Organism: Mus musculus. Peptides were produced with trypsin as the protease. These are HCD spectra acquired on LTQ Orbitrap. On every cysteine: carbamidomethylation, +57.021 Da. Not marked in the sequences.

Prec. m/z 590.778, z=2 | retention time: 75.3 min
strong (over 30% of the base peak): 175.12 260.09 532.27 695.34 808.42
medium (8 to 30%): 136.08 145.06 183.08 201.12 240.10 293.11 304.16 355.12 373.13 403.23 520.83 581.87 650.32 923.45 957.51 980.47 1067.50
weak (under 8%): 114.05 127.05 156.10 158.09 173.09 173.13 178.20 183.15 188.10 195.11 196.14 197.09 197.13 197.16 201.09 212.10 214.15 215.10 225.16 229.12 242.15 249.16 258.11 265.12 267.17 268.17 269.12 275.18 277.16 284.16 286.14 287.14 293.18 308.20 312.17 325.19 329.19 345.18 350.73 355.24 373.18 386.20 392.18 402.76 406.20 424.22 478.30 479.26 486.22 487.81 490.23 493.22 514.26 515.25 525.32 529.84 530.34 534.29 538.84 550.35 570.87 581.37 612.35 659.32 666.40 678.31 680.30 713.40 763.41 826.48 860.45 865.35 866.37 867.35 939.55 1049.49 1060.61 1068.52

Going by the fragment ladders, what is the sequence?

The 2+ precursor ion, m/z 590.778, has neutral mass 1179.541 Da.

y-ion ladder, read starting at the C-terminus, from H2O plus a proton (19.018):
y1 175.12: +156.10 = R
y2 304.16: +129.04 = E
y3 403.23: +99.07 = V
y4 532.27: +129.04 = E
y5 695.34: +163.07 = Y
y6 808.42: +113.08 = L/I
y7 923.45: +115.03 = D
y8 980.47: +57.02 = G
y9 1067.50: +87.03 = S
From the last y ion up to MH+: 113.05 = A with the terminal +42.01

Reading from the N-terminal end, the b series starts at a proton (1.007):
b1 114.05: +113.04 = A with the terminal +42.01
b2 201.09: +87.04 = S
b3 258.11: +57.02 = G
b5 486.22: +228.11 = a gap consistent with D + L/I, or E + V, or M + P

Answer: the peptide is [+42.0106]-ASGDLYEVER, with calculated mass 1179.541 Da. The masses do not tell L from I, so that choice is not read from the ladders.

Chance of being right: 99%
Peak labels:
y1: 175.12
y2: 304.16
y3: 403.23
y4: 532.27
y5: 695.34
y6: 808.42
y7: 923.45
y8: 980.47
y9: 1067.50
b1: 114.05
b2: 201.09
b3: 258.11
b5: 486.22
y1-17: 158.09
y2-17: 287.14
y3-17: 386.20
y4-18: 514.26
y5-17: 678.31
y9-18: 1049.49
b2-18: 183.08
b3-18: 240.10
b4-18: 355.12
a2: 173.09
int SG-18: 127.05
int SG: 145.06
int DL-28: 201.12
int DL: 229.12
int LY-28: 249.16
int SGD: 260.09
int YE-28: 265.12
int LY: 277.16
int YE: 293.11
int DLY: 392.18
int LYE: 406.20
imm. Y: 136.08